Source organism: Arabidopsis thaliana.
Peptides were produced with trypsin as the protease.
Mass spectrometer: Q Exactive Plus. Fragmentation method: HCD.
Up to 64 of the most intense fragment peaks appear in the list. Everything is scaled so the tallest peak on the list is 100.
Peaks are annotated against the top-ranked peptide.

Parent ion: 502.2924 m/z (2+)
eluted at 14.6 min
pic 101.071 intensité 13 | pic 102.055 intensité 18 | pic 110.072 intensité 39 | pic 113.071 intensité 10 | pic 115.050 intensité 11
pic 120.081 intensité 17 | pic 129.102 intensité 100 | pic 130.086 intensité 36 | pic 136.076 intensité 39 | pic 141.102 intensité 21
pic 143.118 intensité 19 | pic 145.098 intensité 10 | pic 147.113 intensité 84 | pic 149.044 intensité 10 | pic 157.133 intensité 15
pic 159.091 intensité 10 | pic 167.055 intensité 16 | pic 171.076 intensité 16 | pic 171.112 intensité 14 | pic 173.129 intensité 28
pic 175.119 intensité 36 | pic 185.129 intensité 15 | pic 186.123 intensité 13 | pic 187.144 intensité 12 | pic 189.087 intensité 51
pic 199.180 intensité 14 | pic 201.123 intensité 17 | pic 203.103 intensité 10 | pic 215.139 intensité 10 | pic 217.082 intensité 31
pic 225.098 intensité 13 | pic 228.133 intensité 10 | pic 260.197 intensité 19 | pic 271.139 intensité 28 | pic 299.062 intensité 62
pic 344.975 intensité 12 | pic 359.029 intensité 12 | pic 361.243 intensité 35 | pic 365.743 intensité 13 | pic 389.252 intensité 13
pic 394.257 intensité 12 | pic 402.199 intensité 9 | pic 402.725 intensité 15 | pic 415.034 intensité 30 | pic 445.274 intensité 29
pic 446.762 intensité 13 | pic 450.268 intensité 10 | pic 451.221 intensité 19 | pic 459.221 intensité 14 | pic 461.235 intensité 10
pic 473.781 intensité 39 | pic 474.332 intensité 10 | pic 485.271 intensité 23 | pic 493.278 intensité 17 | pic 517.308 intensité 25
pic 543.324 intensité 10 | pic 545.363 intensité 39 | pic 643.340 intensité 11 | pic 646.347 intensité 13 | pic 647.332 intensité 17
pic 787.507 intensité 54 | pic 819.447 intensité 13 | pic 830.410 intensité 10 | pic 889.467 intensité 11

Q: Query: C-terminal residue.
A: Lysine, K.

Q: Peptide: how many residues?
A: It has 8 residues.

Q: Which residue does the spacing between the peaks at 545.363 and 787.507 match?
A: The gap equals 242.144 and corresponds to lysine (K) with a diglycine remnant of ubiquitin, which has a residue mass of 242.138.

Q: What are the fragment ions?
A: 147.113 y1, 260.197 y2, 361.243 y3, 474.332 y4, 545.363 y5, 787.507 y6, 394.257 y6²⁺, 217.082 b2, 459.221 b3, 643.340 b5, 129.102 y1-H2O, 130.086 y1-NH3, 450.268 y7-NH3²⁺, 189.087 a2, 102.055 imm(E)

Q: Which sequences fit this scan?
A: SEK(gg)AITLK, 99%

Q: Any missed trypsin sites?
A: No site was missed.